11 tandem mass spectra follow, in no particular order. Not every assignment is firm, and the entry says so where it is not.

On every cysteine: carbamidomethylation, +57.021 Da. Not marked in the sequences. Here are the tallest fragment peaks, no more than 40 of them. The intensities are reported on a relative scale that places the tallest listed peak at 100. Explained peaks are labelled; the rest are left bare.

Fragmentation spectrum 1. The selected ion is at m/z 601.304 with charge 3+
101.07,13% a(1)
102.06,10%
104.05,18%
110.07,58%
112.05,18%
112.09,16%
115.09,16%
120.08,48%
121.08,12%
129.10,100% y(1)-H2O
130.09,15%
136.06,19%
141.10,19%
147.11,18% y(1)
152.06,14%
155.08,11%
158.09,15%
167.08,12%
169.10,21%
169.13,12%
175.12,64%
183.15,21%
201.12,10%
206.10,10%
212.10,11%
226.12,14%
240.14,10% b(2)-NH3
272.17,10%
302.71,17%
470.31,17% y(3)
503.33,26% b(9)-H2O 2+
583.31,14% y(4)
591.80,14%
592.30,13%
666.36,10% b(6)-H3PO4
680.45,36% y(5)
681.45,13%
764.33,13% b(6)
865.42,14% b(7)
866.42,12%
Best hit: QQLVS(ph)KTGTVPLS(ph)RK - 0.60; alternatively QQLVSKT(ph)GTVPLS(ph)RK - 0.10; alternatively QQLVS(ph)KT(ph)GTVPLSRK - 0.10; alternatively QQLVS(ph)KTGT(ph)VPLSRK - 0.10
The doubt is over which residue is modified.

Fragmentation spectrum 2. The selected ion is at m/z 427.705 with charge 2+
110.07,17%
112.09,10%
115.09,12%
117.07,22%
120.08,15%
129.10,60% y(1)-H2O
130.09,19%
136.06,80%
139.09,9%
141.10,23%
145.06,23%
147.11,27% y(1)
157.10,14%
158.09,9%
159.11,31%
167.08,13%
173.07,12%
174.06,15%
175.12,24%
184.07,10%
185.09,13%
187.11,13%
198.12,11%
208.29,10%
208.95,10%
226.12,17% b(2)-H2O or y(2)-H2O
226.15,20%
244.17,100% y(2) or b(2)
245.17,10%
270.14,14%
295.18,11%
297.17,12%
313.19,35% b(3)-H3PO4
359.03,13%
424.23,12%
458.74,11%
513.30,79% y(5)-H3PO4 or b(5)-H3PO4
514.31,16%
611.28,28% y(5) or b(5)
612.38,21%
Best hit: DKS(ph)SIPK - 0.75; alternatively DKSS(ph)IPK - 0.25
The doubt is over which residue is modified.

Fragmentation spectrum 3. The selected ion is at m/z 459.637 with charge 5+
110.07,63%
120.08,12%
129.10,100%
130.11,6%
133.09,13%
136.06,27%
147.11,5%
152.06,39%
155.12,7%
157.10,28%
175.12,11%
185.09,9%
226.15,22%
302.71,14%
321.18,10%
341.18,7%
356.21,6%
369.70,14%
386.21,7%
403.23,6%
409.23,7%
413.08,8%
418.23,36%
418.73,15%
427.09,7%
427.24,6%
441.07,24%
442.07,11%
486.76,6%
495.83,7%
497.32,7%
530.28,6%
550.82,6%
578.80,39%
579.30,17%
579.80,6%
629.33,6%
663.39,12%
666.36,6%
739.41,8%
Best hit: not identified

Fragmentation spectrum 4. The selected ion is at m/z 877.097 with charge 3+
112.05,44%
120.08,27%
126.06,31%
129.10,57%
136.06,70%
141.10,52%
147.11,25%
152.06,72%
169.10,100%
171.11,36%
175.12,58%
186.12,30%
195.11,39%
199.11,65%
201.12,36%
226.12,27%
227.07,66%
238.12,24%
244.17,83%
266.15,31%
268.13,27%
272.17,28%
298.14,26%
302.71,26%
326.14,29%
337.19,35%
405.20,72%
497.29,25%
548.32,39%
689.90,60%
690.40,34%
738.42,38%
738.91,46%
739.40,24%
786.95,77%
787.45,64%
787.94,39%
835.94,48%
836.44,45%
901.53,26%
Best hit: unidentified

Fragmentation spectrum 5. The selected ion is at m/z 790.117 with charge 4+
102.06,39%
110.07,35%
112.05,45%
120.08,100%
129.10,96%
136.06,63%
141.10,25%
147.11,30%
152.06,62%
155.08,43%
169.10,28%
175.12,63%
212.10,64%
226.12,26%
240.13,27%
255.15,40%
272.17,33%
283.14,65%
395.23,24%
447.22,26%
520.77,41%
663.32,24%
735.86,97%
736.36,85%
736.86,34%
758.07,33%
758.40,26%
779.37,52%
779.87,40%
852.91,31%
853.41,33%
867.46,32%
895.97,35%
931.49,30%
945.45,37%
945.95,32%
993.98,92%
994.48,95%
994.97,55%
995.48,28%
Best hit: no reliable match

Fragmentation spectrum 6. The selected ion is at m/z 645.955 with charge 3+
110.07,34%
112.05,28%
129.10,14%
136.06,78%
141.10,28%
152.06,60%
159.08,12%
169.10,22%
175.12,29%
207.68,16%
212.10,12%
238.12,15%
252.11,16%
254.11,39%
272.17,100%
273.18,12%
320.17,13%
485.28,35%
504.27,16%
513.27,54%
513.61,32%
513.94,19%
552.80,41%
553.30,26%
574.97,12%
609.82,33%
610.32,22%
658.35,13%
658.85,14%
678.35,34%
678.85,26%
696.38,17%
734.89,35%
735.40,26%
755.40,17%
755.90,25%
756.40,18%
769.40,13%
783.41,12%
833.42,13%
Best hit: no peptide assigned

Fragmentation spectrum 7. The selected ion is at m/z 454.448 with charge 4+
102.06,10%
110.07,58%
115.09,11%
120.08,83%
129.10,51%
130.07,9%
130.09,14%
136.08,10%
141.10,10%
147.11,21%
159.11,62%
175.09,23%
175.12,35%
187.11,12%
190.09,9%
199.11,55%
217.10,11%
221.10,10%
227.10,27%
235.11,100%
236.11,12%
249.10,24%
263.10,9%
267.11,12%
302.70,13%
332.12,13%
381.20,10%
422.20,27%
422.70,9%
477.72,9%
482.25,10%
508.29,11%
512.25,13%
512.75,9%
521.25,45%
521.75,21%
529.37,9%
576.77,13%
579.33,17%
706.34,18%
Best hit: unidentified

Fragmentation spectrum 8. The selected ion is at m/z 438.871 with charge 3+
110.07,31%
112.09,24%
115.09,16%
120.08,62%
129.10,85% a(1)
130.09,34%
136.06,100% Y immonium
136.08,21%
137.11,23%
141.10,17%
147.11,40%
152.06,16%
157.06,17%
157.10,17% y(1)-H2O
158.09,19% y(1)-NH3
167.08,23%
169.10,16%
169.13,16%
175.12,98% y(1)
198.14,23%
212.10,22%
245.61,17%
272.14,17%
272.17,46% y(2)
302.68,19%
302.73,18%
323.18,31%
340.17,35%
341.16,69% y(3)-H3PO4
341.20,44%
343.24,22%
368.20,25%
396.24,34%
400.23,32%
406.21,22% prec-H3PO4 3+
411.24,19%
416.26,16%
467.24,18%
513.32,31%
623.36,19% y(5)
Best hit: RERYSPSS(ph)PR - 0.50; alternatively RERYS(ph)PSSPR - 0.35; alternatively RERYSPS(ph)SPR - 0.10
The doubt is over which residue is modified.

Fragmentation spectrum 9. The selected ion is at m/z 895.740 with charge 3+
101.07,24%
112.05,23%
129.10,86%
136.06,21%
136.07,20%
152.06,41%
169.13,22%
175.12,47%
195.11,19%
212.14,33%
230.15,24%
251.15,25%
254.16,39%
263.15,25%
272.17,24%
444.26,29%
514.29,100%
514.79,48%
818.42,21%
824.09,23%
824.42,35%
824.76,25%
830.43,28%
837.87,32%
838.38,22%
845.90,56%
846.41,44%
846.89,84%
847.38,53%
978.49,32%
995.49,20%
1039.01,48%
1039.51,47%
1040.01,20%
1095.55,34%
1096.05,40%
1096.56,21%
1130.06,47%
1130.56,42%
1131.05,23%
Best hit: none found

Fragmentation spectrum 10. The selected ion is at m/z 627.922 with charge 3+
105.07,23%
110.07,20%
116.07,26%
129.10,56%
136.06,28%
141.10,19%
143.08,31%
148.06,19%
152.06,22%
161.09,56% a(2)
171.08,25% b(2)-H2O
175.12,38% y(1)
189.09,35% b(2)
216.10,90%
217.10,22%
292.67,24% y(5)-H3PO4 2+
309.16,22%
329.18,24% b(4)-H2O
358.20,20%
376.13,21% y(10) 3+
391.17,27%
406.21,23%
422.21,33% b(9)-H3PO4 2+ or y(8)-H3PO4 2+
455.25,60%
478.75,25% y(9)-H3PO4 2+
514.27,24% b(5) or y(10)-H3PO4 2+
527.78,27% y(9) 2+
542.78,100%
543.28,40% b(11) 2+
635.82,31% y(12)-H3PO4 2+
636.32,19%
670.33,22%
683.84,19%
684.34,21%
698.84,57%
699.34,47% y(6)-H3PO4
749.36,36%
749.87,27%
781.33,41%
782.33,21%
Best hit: TSTGS(ph)WGAIGSDRPS(ph)SR - 0.25; alternatively TST(ph)GSWGAIGSDRPS(ph)SR - 0.15; alternatively TSTGS(ph)WGAIGS(ph)DRPSSR - 0.10; alternatively TSTGS(ph)WGAIGSDRPSS(ph)R - 0.10
The doubt is over which residue is modified.

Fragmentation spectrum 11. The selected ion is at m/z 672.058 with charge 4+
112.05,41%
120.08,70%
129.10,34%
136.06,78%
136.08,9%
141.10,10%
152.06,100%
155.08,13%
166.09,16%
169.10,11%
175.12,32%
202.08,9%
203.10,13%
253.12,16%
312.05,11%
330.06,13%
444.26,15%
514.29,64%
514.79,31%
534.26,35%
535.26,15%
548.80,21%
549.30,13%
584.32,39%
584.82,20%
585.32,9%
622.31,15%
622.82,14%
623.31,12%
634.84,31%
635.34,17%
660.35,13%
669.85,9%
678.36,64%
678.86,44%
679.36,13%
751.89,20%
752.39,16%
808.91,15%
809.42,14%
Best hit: not identified

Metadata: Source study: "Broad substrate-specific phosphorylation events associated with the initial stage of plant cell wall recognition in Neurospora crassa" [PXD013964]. Taxonomy: Neurospora crassa. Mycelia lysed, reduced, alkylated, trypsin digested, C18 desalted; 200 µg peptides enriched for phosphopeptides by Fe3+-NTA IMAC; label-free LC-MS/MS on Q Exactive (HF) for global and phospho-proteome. Expect fragment mass errors of up to 0.5 m/z.